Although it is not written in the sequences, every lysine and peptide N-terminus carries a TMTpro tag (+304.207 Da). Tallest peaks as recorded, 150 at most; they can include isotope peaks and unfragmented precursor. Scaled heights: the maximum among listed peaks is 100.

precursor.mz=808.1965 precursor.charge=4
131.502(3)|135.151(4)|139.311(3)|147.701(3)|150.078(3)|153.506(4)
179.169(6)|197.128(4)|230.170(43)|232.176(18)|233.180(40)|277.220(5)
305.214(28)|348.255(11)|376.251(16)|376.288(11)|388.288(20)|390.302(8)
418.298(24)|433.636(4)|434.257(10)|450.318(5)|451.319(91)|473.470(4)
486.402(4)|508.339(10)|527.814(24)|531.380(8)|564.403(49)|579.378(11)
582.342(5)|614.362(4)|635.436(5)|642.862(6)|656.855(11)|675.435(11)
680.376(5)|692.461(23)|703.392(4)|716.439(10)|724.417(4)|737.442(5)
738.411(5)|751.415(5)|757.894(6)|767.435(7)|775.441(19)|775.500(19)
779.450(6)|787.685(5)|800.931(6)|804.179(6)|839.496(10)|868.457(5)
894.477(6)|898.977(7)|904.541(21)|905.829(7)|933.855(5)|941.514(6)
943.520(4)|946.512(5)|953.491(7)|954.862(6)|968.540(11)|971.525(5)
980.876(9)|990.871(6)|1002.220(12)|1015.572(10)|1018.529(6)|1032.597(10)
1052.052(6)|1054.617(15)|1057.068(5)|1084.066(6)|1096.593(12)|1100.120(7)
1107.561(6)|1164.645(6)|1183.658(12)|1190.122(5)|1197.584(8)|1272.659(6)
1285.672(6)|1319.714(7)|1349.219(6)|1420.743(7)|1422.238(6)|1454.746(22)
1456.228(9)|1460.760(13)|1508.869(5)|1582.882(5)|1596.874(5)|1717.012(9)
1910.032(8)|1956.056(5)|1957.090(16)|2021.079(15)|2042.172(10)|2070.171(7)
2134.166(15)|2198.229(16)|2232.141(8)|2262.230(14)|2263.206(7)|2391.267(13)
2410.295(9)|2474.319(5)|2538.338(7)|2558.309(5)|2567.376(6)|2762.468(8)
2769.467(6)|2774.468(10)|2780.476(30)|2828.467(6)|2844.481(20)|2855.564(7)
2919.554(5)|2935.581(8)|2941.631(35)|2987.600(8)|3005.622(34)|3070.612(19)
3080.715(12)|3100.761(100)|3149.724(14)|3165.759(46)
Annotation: 135.15 is tag reporter | 305.21 is cleaved tag | 348.26 is a1+ | 376.25 is b1+ | 451.32 is y1+ | 527.81 is b4++ | 564.40 is y2+ | 582.34 is b7+++ | 656.86 is b6++ | 675.44 is y3-NH3+ | 692.46 is y3+ | 775.50 is y4-CH4SO+ | 839.50 is y4+ | 904.54 is y5-CH4SO+ | 968.54 is y5+ | 1032.60 is y6-CH4SO+ | 1054.62 is b4+ | 1096.59 is y6+ | 1183.66 is b5+ | 1957.09 is b9-CH4SO+ | 2021.08 is b9+ | 2070.17 is b10-CH4SO+ | 2134.17 is b10+ | 2198.23 is b11-CH4SO+ | 2262.23 is b11+ | 2391.27 is b12+ | 2474.32 is b13-CH4SO+
Match: AMKDEEKM(ox)ELQEM(ox)QLK
Confidence: 99%
Mods: oxidation on M8 and oxidation on M13 | Error: +0.6 ppm | Cleavages seen: 12 of 15 | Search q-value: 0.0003 | Source protein: Tropomyosin beta chain (Tpm2, P58774) | Neutral mass: 3228.757 Da

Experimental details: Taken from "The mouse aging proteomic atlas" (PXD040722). Source species: Mus musculus. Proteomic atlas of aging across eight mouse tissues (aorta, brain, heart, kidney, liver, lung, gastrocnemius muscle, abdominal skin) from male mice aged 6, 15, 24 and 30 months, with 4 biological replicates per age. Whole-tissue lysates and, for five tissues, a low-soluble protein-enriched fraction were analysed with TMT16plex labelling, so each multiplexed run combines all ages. Protease used: trypsin. Data acquired on Orbitrap Fusion Lumos.